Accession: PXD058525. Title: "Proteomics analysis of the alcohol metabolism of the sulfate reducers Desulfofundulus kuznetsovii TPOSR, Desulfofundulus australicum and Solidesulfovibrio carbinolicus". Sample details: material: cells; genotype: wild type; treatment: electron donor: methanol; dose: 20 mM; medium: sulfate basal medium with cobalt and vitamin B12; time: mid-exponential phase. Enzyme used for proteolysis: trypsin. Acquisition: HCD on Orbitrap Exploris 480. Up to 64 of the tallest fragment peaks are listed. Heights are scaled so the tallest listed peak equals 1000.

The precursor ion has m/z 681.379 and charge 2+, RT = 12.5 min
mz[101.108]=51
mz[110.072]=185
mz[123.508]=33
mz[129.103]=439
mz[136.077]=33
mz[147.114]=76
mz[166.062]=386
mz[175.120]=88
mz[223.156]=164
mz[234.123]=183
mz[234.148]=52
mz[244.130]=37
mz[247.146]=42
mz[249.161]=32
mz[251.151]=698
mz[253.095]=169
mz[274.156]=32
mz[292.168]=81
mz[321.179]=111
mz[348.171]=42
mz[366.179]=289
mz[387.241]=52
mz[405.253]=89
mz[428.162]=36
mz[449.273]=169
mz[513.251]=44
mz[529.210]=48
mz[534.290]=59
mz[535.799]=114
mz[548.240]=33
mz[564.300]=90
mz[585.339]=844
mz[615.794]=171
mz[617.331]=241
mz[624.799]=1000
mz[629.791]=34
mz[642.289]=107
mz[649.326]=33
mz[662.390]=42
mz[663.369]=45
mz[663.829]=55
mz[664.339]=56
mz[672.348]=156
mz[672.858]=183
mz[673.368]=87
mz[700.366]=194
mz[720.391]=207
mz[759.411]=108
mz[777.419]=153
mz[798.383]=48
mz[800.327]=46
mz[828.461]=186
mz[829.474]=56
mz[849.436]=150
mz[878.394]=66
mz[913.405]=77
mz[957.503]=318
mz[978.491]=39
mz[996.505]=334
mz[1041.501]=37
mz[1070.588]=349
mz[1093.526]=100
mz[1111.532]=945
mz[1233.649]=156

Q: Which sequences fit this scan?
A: KYIEKDPALER - high

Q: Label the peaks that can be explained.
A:
* 101.108 = a1
* 136.077 = Y immonium
* 175.120 = y1
* 274.156 = b2-H2O
* 292.168 = b2
* 387.241 = b3-H2O
* 405.253 = b3
* 534.290 = b4
* 535.799 = y9++
* 585.339 = y5
* 617.331 = y10++
* 662.390 = b5
* 672.858 = precursor-NH3++
* 700.366 = y6
* 759.411 = b6-H2O
* 777.419 = b6
* 828.461 = y7
* 957.503 = y8
* 1070.588 = y9
* 1233.649 = y10
Further peaks fit a co-eluting peptide: IHDFEGVDKSSK, charge 2, m/z 681.34; its peaks: y1 147.114, y2 234.148, b2 251.151, y3 321.179, b3 366.179, y4 449.273, b4 513.251, y5 564.300, b5 642.289, y6 663.369, y7 720.391, b7 798.383, y8 849.436, b8 913.405, y9 996.505, b9 1041.501, y10 1111.532